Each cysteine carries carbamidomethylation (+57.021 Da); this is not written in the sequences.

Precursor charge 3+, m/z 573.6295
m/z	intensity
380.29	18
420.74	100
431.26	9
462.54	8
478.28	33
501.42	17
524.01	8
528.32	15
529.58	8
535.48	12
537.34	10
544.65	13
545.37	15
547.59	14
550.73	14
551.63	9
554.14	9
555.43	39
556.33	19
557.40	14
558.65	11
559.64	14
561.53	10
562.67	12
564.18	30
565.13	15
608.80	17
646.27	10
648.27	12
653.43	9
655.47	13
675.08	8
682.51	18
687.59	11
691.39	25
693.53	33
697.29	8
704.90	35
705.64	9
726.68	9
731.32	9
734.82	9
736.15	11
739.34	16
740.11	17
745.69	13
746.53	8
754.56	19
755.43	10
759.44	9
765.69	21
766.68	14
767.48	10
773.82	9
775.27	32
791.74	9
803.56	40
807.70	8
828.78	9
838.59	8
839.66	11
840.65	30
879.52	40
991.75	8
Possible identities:
#1 HGLGIGGDGDPWFVVGK[Label:13C(6)15N(2)]: 0.99
Modifications: a heavy SILAC label on K17; Calculated monoisotopic mass: 1717.8668 Da; Error: -0.0 ppm; Explained intensity: 26%; Backbone bonds with an ion: 5 of 16; Species: Staphylococcus aureus; Precursor neutral mass: 1717.867 Da; Order not shown by the fragments: G2-G6, G7-D10, P11-F13, V15-K17
Peaks accounted for: 420.74 [y7²⁺], 879.52 [b10], 704.90 [b14²⁺], 478.28 [b5 or y8²⁺], 840.65 [y7], 655.47 [b13²⁺], 535.48 [b6], 791.74 [y16²⁺]

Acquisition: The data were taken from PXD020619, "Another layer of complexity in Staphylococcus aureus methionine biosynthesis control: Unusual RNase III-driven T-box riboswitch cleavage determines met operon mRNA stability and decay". organism=Staphylococcus aureus subsp. aureus str. Newman. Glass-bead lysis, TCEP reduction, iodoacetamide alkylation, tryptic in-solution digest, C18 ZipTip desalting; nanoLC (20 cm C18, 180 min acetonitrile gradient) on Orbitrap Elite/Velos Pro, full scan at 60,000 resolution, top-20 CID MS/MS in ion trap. Digestion of the proteins employed trypsin. Peptide fragmentation: CID. Low-resolution MS/MS; allow 0.5 m/z on fragment masses.